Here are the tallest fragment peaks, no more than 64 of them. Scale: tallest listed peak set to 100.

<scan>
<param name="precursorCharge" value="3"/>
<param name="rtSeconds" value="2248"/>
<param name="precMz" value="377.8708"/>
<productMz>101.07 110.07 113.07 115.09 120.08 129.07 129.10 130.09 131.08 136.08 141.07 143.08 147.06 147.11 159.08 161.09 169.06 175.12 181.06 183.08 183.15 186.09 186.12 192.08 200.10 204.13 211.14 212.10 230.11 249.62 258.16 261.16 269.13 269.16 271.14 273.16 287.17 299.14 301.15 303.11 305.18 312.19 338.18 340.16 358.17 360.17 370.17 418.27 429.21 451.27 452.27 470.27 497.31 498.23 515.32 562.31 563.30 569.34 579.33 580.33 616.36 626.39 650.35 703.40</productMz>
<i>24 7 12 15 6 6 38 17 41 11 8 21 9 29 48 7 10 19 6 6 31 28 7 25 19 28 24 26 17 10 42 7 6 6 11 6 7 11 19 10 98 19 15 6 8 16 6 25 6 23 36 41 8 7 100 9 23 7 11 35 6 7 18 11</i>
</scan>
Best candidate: ASAAQSTPITGK
Match probability: 0.99
Modified residues: none
Theoretical neutral mass: 1130.5932 Da
Error: -2.3 ppm
Intensity explained: 63%
Backbone bonds with an ion: 10 of 11
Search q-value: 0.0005
Species: Saccharomyces cerevisiae
Order taken from the database: A1-S2
Labelled peaks:
515.32  y5
305.18  y3
159.08  b2
258.16  y5(2+)
131.08  a2
129.10  y1-H2O
183.15  int PI-CO
147.11  y1
204.13  y2
212.10  b3-H2O
418.27  y4
101.07  Imm-Q
211.14  int PI
143.08  int AA
312.19  int TPI
200.10  int AQ
301.15  b4
230.11  b3
130.09  y1-NH3
115.09  int AA-CO
271.14  int AAQ
703.40  y7
497.31  y5-H2O
141.07  b2-H2O
358.17  int SAAQ
287.17  y3-H2O
498.23  b6-H2O
186.12  y2-H2O
429.21  b5
273.16  a4
616.36  y6

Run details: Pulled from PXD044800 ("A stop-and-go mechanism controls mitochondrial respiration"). Sample source (organism): Saccharomyces cerevisiae. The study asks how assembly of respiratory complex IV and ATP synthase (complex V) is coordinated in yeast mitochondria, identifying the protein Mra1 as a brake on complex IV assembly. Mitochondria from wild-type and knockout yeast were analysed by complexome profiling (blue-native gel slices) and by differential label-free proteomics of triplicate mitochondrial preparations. Experimental condition: material: mitochondria. Proteins were proteolysed with trypsin. Instrument: Orbitrap Exploris 480.